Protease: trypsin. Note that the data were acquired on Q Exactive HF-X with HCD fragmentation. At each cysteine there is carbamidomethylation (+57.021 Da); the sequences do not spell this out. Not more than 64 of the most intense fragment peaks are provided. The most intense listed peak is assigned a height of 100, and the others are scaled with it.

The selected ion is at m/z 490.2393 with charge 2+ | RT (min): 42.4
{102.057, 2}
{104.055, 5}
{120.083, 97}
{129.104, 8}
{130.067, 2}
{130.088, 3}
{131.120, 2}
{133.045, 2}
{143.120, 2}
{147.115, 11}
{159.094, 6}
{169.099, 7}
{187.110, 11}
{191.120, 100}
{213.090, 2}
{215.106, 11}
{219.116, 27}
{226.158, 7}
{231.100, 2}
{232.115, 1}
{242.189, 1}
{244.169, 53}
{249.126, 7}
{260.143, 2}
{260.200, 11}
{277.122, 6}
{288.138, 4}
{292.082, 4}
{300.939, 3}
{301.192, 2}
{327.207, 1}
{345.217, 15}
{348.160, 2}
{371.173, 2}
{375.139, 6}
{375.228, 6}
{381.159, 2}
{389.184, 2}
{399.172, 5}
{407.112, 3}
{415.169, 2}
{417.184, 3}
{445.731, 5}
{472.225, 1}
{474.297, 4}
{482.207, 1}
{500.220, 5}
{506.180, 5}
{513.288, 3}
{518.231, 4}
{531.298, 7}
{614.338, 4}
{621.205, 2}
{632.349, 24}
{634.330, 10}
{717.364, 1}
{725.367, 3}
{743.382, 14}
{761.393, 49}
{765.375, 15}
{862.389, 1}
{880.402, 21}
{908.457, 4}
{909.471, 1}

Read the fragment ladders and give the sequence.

The precursor ion at m/z 490.2393 carries charge 2+, so its neutral mass is 978.464 Da.

y series (read from the C-terminus; start 19.018, water plus a proton):
y1 147.115: +128.097 = K
y2 260.200: +113.085 = L/I
y3 375.228: +115.028 = D
y4 474.297: +99.069 = V
y5 634.330: +160.033 = C(+57.02)
y6 765.375: +131.045 = M
y7 880.402: +115.027 = D
Delta mass, final y ion to intact peptide (MH+): 99.07 = V

We read the b series from the N-terminus, starting from a proton (1.007):
b2 215.106: +214.099 = a gap consistent with D + V
b4 506.180: +291.074 = a gap consistent with C(+57.02) + M

The match is VDMCVDLK (calculated mass 978.451 Da). Note that the steps do not separate L from I.

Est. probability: 0.99
Fragment matches:
m/z 880.402: y7
m/z 765.375: y6
m/z 215.106: b2
m/z 147.115: y1
m/z 187.110: a2
m/z 260.200: y2
m/z 634.330: y5
m/z 129.104: y1-H2O
m/z 375.228: y3
m/z 104.055: imm. M
m/z 506.180: b4
m/z 474.297: y4
m/z 130.088: y1-NH3
m/z 133.045: imm. C(cam)
m/z 862.389: y7-H2O
m/z 242.189: y2-H2O
Another precursor seems to contribute: AFETWTPK/2 at m/z 490.25, with b2 219.116, y2 244.169, y3 345.217, b3 348.160, y4 531.298, y5 632.349, y6 761.393, y7 908.457